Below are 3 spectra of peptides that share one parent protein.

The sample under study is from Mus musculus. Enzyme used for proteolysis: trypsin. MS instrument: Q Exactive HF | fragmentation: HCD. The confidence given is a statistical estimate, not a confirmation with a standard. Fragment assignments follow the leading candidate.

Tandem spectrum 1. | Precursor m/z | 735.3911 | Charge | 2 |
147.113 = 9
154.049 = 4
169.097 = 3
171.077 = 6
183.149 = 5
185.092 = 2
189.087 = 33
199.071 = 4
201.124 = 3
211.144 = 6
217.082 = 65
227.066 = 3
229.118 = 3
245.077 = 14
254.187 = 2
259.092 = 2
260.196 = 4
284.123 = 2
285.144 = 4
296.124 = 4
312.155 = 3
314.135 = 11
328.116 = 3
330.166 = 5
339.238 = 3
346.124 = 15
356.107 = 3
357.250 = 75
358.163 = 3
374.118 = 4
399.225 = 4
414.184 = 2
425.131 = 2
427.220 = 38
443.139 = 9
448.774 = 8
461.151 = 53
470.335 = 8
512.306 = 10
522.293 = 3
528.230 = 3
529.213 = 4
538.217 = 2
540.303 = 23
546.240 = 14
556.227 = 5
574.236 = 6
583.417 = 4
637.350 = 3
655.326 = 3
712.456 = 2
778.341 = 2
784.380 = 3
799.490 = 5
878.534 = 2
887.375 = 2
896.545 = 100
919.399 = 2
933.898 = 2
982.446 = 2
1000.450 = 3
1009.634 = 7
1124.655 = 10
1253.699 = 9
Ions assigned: 147.113 y1; 260.196 y2; 357.250 y3; 470.335 y4; 583.417 y5; 712.456 y6; 799.490 y7; 896.545 y8; 448.774 y8²⁺; 1009.634 y9; 1124.655 y10; 1253.699 y11; 217.082 b2; 346.124 b3; 461.151 b4; 574.236 b5; 1000.450 b9; 339.238 y3-H2O; 878.534 y8-H2O; 199.071 b2-H2O; 328.116 b3-H2O; 443.139 b4-H2O; 556.227 b5-H2O; 982.446 b9-H2O; 189.087 a2; 546.240 a5; 183.149 internal IP-CO; 185.092 internal PS; 201.124 internal DI-CO; 211.144 internal IP; 227.066 internal ED-H2O; 229.118 internal DI; 245.077 internal ED; 259.092 internal EE; 296.124 internal PSE-H2O; 312.155 internal SEL-H2O; 314.135 internal PSE; 330.166 internal SEL; 356.107 internal EED-H2O; 358.163 internal EDI; 374.118 internal EED; 427.220 internal IPSE; 540.303 internal PSELI
Candidates:
1. SEEDIPSELIPLK	0.99

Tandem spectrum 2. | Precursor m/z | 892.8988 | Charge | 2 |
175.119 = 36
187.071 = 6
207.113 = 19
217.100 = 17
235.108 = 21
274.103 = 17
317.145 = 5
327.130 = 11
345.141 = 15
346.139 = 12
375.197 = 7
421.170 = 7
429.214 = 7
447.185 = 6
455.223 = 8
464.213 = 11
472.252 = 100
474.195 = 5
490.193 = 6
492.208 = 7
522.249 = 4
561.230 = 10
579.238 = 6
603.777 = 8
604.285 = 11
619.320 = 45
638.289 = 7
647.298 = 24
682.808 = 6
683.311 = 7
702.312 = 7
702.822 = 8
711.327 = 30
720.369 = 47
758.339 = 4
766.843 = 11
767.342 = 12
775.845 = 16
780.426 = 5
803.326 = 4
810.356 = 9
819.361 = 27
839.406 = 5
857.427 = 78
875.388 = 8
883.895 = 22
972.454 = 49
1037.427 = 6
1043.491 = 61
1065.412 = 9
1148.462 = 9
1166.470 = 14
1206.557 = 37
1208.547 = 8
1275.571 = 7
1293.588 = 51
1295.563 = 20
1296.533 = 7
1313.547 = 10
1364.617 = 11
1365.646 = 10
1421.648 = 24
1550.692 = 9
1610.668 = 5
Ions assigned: 175.119 y1; 375.197 y3; 472.252 y4; 619.320 y5; 720.369 y6; 857.427 y7; 972.454 y8; 1043.491 y9; 522.249 y9²⁺; 1206.557 y10; 603.777 y10²⁺; 1293.588 y11; 647.298 y11²⁺; 1364.617 y12; 682.808 y12²⁺; 1421.648 y13; 711.327 y13²⁺; 1550.692 y14; 775.845 y14²⁺; 819.361 y15²⁺; 235.108 b2; 421.170 b4; 492.208 b5; 579.238 b6; 1065.412 b10; 1166.470 b11; 1313.547 b12; 1610.668 b15; 455.223 y4-NH3; 839.406 y7-H2O; 1275.571 y11-H2O; 638.289 y11-H2O²⁺; 702.312 y13-H2O²⁺; 702.822 y13-NH3²⁺; 766.843 y14-H2O²⁺; 767.342 y14-NH3²⁺; 810.356 y15-H2O²⁺; 217.100 b2-H2O; 346.139 b3-H2O; 474.195 b5-H2O; 561.230 b6-H2O; 1148.462 b11-H2O; 207.113 a2; 464.213 a5; 1037.427 a10; 883.895 p-H2O²⁺; 187.071 internal EG; 274.103 internal SEG; 345.141 internal SEGA; 683.311 y12²⁺+i
Candidates:
1. FSEGASYADHTFPAER	0.99

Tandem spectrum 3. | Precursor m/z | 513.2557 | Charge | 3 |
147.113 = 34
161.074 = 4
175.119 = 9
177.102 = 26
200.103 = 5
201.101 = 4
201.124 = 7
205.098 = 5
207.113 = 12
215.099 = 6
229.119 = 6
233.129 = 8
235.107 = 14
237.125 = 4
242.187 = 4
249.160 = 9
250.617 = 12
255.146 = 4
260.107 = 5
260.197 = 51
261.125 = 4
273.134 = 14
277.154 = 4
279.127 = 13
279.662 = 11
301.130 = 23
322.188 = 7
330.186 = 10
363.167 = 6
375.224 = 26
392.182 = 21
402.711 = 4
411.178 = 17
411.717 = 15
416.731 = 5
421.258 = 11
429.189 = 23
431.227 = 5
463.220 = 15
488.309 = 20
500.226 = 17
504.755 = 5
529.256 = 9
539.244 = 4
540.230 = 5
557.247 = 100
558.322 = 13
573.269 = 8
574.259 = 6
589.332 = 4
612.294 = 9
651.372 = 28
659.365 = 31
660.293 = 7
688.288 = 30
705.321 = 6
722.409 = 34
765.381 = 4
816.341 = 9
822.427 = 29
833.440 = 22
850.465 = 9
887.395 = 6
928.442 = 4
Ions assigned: 147.113 y1; 260.197 y2; 375.224 y3; 488.309 y4; 651.372 y5; 722.409 y6; 850.465 y7; 301.130 b2; 429.189 b3; 215.099 b3²⁺; 500.226 b4; 250.617 b4²⁺; 557.247 b5; 279.127 b5²⁺; 688.288 b6; 816.341 b7; 242.187 y2-H2O; 833.440 y7-NH3; 416.731 y7-H2O²⁺; 411.178 b3-H2O; 573.269 b10-H2O²⁺; 273.134 a2; 529.256 a5; 660.293 a6; 200.103 internal QA; 201.124 internal ID-CO; 207.113 internal AY-CO; 229.119 internal ID; 235.107 internal AY; 249.160 internal YI-CO; 260.107 internal MQ; 277.154 internal YI; 363.167 internal YQA; 392.182 internal YID; 463.220 internal AYID
Candidates:
1. HYQAGMQAYIDIK	0.99

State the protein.
Coagulation factor V (F5, O88783).